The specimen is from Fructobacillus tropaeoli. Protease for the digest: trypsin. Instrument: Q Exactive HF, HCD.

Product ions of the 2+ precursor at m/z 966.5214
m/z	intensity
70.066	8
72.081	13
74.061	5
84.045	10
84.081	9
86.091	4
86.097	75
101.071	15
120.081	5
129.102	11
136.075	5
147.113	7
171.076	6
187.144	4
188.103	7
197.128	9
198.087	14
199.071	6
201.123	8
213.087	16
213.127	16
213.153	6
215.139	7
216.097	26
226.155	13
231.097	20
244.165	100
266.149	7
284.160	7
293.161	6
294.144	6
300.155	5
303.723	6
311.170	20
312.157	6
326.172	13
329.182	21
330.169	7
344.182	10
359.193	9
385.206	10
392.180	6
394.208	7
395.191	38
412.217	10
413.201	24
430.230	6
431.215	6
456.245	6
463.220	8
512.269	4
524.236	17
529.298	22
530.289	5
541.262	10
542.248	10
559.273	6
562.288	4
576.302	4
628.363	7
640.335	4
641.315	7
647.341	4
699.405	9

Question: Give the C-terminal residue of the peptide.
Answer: K = lysine.

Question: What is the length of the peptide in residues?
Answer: 18 residues long.

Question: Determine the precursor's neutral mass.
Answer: That works out to 1931.028 Da: (m/z − 1.00728) × 2.

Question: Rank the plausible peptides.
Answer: QSLTEVALDYLAVGLDPK, probability 99%

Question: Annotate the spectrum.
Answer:
y2	244.165
immonium L/I	86.097
b2	216.097
b4-NH3	413.201
y5	529.298
b3	329.182
b3-H2O	311.170
int TE	231.097
int DP	213.087
a1	101.071
b2-H2O	198.087
immonium V	72.081
int LDP	326.172
y2-H2O	226.155
y1-H2O	129.102
b5-NH3	542.248
int LTE	344.182
b4-H2O	412.217
b5-H2O	541.262
immonium E-H2O	84.045
int VGLD	385.206
y3	359.193
int LT-H2O	197.128
immonium K-NH3	84.081
y7	699.405
int ALDY	463.220
immonium P	70.066
int SL	201.123
a2	188.103
y6	628.363
int TEV	330.169
y1	147.113
b6-NH3	641.315
int LT	215.139
b3-NH3	312.157
b2-NH3	199.071
b4	430.230
b5	559.273
int LDY	392.180
int SLTE	431.215
immonium T	74.061
immonium Y	136.075
int EVA	300.155
b6-H2O	640.335
int LT-CO	187.144
y5-NH3	512.269

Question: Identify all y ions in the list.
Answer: y1, y2, y3, y5, y6 and y7.

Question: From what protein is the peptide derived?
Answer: Tryptophan--tRNA ligase (R53137_KAKDMLNK_00957, A0ABM9MVX5), residues 61 to 78 (not unique: other genes encoding it, 1).